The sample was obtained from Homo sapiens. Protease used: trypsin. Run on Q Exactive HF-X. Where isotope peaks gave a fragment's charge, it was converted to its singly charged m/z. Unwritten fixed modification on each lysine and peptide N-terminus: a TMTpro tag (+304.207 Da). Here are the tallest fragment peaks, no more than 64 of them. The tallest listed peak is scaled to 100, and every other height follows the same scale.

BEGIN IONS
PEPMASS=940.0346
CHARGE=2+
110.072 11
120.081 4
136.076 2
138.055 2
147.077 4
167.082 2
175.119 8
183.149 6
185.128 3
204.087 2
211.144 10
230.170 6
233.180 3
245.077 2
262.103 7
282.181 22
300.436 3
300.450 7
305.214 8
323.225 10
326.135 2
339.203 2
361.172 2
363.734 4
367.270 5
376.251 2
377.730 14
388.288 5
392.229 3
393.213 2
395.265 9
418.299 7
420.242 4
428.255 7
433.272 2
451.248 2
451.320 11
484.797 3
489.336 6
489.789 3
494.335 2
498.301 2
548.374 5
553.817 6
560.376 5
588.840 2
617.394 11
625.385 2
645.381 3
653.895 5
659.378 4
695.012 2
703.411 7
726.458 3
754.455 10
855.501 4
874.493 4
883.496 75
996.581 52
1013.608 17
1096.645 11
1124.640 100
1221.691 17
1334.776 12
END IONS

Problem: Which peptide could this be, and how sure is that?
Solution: {"LAAGHELQPLAIVDQ": "secure"}

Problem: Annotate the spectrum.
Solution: 147.08: y1; 262.10: y2; 361.17: y3; 418.30: b1; 489.34: b2; 560.38: b3; 617.39: b4; 754.46: b5; 883.50: b6; 996.58: b7; 1124.64: b8; 1221.69: b9; 1334.78: b10; 703.41: b11++; 245.08: y2-NH3; 489.79: b7-H2O++; 553.82: b8-H2O++; 659.38: b10-NH3++; 726.46: a5; 855.50: a6; 1096.65: a8; 183.15: int(PL-CO); 185.13: int(LA); 211.14: int(PL); 282.18: int(PLA); 339.20: int(LQP); 395.27: int(PLAI); 494.34: int(PLAIV); 110.07: Imm-H; 305.21: tag ion

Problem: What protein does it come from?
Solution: Gap junction alpha-1 protein (GJA1, P17302), residues 347 to 361.

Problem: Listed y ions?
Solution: y1, y2 and y3.

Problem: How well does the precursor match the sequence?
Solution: Expected m/z 940.0341; deviation +0.6 ppm.

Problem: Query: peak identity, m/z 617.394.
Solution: You are looking at b4 at m/z 617.394, which corresponds to the first 4 residues (LAAG), charge 1+.